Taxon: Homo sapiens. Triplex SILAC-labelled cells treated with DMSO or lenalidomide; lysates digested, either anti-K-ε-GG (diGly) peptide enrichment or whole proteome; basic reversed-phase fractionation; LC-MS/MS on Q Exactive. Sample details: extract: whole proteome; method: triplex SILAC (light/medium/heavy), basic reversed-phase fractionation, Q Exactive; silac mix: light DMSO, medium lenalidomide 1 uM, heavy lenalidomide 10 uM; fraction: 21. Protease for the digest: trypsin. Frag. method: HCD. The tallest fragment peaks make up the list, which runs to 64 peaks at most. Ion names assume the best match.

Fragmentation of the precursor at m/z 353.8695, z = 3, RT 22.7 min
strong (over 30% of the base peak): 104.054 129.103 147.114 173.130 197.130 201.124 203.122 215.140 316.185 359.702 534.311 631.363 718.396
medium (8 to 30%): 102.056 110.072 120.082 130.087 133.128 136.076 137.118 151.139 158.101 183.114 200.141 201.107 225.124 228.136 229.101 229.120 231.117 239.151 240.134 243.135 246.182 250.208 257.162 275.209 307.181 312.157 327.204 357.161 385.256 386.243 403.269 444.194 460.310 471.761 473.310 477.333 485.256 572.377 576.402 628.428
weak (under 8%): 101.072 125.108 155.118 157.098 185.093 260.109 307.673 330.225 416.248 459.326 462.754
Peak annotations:
y(1) +K 147.11
y(2) +K 275.21
y(3) +Q 403.27
y(4) +M 534.31
y(5) +P 631.36
y(5)++ 316.19
y(6) +S 718.40
y(6)++ 359.70
y(7)++ +L 416.25
b(2) +VE 229.12
y(1)-H2O 129.10
y(1)-NH3 130.09
y(3)-H2O 385.26
y(3)-NH3 386.24
y(5)-NH3++ 307.67
y(8)-H2O++ 471.76
a(2) 201.12
int(SP-CO) 157.10
int(SP) 185.09
int(PM-CO) 201.11
int(EL-CO) 215.14
int(EL-H2O) 225.12
int(PM) 229.10
int(EL) 243.14
int(QK) 257.16
int(MQ) 260.11
int(PMQ) 357.16
int(SPMQ) 444.19
int(PMQK) 485.26
immonium Q 101.07
immonium E 102.06
immonium M 104.05
Sequence: VELSPMQKK (very high, 99%)
Formula: C46H82N12O14S
Mass error: +6.8 ppm
Intensity explained: 65%